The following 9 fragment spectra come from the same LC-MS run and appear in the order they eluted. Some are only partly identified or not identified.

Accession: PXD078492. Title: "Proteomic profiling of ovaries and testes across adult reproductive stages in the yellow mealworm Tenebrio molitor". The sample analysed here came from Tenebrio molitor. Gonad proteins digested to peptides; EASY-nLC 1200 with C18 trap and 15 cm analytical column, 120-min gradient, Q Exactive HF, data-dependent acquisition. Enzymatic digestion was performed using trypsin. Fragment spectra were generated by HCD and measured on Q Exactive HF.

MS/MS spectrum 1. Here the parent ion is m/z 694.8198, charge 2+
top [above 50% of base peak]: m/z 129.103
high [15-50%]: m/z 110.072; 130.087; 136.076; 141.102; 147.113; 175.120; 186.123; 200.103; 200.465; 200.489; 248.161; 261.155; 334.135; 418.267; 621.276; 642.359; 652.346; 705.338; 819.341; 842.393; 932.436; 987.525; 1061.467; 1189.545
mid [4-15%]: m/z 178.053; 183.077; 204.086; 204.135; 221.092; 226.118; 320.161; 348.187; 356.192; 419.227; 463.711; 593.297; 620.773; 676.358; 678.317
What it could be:
1) AQQELEE(cam)AEER, long shot, 20%
2) AQQELEEAEE(cam)R, long shot, 20%
3) AQQELE(cam)EAEER, long shot, 20%
4) AQQELEEAE(cam)ER, long shot, 20%
Same sequence; the site is what is uncertain.
Labelled peaks, taking the likeliest candidate: 175.120 -> y(1), 183.077 -> b(2)-17, 200.103 -> b(2), 819.341 -> y(6), 932.436 -> y(7), 1061.467 -> y(8), 1189.545 -> y(9)

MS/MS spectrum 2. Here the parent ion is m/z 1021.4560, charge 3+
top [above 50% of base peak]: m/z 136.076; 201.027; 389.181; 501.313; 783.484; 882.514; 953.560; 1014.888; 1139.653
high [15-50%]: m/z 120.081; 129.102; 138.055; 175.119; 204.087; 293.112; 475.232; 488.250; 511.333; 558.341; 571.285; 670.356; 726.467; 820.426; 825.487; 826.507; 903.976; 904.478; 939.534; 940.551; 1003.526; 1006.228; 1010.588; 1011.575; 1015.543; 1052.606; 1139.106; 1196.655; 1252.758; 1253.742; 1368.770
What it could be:
1) NYNKVNDDGSFTFGYEAADGSFKEETR isolated at M+1, long shot, 30%
Labelled peaks: 120.081 -> F immonium, 136.076 -> Y immonium, 175.119 -> y(1)

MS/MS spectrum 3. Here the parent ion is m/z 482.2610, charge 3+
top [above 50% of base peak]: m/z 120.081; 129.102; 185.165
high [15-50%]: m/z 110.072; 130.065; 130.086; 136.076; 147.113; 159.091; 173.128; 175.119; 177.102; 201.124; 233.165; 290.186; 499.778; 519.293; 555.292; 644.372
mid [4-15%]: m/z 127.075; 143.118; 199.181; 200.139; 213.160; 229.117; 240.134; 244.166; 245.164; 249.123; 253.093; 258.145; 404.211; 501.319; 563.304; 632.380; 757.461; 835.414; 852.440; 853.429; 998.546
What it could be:
1) KQ(deam)AESQLVEVQGK, long shot, 30%
Labelled peaks: 129.102 -> y(1)-18, 130.086 -> y(1)-17, 147.113 -> y(1), 240.134 -> b(2)-18, 258.145 -> b(2)

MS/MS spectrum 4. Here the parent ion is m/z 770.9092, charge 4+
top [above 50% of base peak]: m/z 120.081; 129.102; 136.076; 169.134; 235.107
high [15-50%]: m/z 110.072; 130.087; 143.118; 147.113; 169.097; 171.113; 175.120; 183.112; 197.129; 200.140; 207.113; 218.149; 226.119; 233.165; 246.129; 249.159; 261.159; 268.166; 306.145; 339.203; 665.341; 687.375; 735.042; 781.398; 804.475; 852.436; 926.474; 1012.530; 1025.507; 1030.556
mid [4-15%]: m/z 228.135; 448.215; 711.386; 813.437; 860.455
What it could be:
1) YAAPVAAYAAAPVAHAYAAPVAHAYAAPAIAK isolated at M+1, toss-up, 60%
Labelled peaks: 110.072 -> H immonium, 129.102 -> y(1)-18, 130.087 -> y(1)-17, 136.076 -> Y immonium, 147.113 -> y(1), 200.140 -> y(2)-18, 207.113 -> a(2), 218.149 -> y(2), 235.107 -> b(2), 268.166 -> int APV, 306.145 -> b(3), 339.203 -> int AAPV, 687.375 -> y(21)^3, 1030.556 -> y(21)^2

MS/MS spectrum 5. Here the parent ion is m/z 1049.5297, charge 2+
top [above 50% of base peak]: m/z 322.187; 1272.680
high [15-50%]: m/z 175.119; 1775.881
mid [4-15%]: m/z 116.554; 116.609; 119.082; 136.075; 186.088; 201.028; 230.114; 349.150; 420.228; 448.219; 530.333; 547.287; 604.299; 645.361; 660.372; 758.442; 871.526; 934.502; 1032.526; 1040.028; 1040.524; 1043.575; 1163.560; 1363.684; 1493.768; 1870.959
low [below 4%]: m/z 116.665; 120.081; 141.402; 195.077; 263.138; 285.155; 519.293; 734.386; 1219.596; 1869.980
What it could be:
1) WFGGRPVYAELSPVTDFR isolated at M+1, very likely, 85%
Bonds covered: 5 of 17 | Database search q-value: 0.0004 | Protein match: ABC-type glutathione-S-conjugate transporter (GEV33_009183, A0A8J6LBQ8) | Stretches of unproven order: W1-R5, P6-E10, L11-S12, P13-D16
Labelled peaks: 120.081 -> F immonium, 136.075 -> Y immonium, 175.119 -> y(1), 322.187 -> y(2), 604.299 -> b(5), 734.386 -> y(6), 934.502 -> y(8), 1040.028 -> p-18^2, 1040.524 -> p-17^2, 1163.560 -> b(10), 1363.684 -> b(12), 1493.768 -> y(13), 1775.881 -> b(16)

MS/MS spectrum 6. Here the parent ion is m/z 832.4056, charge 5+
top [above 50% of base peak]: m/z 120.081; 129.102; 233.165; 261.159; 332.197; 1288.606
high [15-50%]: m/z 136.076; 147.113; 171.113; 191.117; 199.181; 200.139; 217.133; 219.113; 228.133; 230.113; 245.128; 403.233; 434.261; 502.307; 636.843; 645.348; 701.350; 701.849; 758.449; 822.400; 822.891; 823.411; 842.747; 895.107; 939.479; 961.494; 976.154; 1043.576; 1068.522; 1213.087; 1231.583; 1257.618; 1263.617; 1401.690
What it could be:
1) AFLAVAANNDDQPFGVTSDDSVFKEHEAEC(cam)GSIVLFKK isolated at M+2, toss-up, 50%
Labelled peaks: 120.081 -> F immonium, 129.102 -> y(1)-18, 147.113 -> y(1), 191.117 -> a(2), 219.113 -> b(2), 332.197 -> b(3), 403.233 -> b(4), 502.307 -> b(5), 842.747 -> y(22)^3, 961.494 -> y(16)^2, 976.154 -> y(26)^3, 1213.087 -> y(21)^2, 1263.617 -> y(22)^2

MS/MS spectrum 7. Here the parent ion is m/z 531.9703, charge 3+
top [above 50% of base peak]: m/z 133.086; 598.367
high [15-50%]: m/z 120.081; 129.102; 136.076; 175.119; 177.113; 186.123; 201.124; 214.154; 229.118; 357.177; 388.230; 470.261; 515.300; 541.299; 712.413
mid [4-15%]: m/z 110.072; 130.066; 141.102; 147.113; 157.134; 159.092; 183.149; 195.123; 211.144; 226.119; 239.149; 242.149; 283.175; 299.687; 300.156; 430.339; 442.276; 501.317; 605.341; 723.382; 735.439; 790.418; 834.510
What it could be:
1) (cam)-ALDLAVELNPLGGVR, likely, 75%
Labelled peaks: 175.119 -> y(1), 214.154 -> a(2), 242.149 -> b(2), 299.687 -> y(6)^2, 300.156 -> int DLA, 357.177 -> b(3), 388.230 -> y(4), 470.261 -> b(4), 501.317 -> y(5), 541.299 -> b(5), 598.367 -> y(6), 712.413 -> y(7)

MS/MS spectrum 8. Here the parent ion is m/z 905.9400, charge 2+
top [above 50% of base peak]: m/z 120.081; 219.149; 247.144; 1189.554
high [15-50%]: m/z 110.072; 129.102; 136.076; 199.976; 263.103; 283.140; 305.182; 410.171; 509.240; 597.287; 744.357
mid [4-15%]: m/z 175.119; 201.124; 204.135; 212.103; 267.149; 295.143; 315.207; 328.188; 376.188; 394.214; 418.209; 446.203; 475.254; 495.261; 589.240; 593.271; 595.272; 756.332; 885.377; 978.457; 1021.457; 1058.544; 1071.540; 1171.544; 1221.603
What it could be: none found

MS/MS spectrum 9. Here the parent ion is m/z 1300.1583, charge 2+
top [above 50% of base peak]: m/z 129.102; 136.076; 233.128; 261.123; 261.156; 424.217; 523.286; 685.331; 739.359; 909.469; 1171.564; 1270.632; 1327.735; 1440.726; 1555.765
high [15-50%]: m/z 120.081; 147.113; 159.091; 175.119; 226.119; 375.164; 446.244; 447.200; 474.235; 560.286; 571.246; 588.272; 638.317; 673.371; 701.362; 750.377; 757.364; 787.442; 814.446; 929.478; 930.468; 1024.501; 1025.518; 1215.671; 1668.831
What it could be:
1) GATPYGGVNLIDGIVFDGLTDVYNK isolated at M+1, near certain, 99%
Bonds covered: 13 of 24 | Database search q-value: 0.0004 | Protein match: acetyl-CoA C-acetyltransferase (GEV33_013889, A0A8J6H6D4) | Stretches of unproven order: G1-L10, G13-I14, G18-L19
Labelled peaks: 120.081 -> F immonium, 129.102 -> y(1)-18, 136.076 -> Y immonium, 147.113 -> y(1), 233.128 -> int PY-28, 261.123 -> int PY, 261.156 -> y(2), 375.164 -> int PYGG, 424.217 -> y(3), 474.235 -> int PYGGV, 523.286 -> y(4), 638.317 -> y(5), 685.331 -> b(8)-18, 739.359 -> y(6), 909.469 -> y(8), 930.468 -> b(10), 1024.501 -> y(9), 1171.564 -> y(10), 1270.632 -> y(11), 1440.726 -> y(13), 1555.765 -> y(14), 1668.831 -> y(15)